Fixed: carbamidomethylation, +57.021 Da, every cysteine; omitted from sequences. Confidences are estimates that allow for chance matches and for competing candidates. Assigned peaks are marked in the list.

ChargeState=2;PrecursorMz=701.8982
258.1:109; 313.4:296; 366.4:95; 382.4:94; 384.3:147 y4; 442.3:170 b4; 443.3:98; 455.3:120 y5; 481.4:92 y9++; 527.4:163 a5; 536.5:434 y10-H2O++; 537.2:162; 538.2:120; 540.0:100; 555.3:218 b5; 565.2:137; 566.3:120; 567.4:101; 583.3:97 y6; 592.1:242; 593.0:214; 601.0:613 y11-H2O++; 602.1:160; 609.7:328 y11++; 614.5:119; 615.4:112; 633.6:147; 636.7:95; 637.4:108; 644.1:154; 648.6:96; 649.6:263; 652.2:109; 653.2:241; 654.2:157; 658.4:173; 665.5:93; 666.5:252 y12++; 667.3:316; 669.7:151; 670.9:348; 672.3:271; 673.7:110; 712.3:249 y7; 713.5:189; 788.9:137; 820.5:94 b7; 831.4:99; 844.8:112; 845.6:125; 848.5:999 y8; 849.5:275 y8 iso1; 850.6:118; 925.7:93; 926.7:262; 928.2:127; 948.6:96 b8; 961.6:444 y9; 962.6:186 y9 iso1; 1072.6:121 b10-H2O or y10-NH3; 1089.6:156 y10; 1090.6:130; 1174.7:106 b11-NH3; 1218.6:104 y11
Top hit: AIEQLK[Label:13C(6)15N(2)]EQAATGK[Label:13C(6)15N(2)]
Probability: 99%
Modified residues: a heavy SILAC label on K6 and a heavy SILAC label on K13
Monoisotopic mass: 1401.7798 Da
Precursor error: +1.4 ppm
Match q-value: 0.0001
Protein's organism: Homo sapiens
Neutral mass: 1401.782 Da
Order not fixed by the main ion series: A10-K13

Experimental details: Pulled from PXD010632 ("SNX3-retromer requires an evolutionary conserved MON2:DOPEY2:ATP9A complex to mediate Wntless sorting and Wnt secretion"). Derived from Homo sapiens. Conditions of this sample: strain: RPE-1; material: cell lysate; extract: GFP nanotrap immunoprecipitation; silac channels: GFP (light), GFP-SNX3 (medium), GFP-SNX12 (heavy). Protease used: trypsin. Spectra were acquired by CID fragmentation; the instrument was LTQ Orbitrap Velos. Fragment tolerance: 0.5 m/z.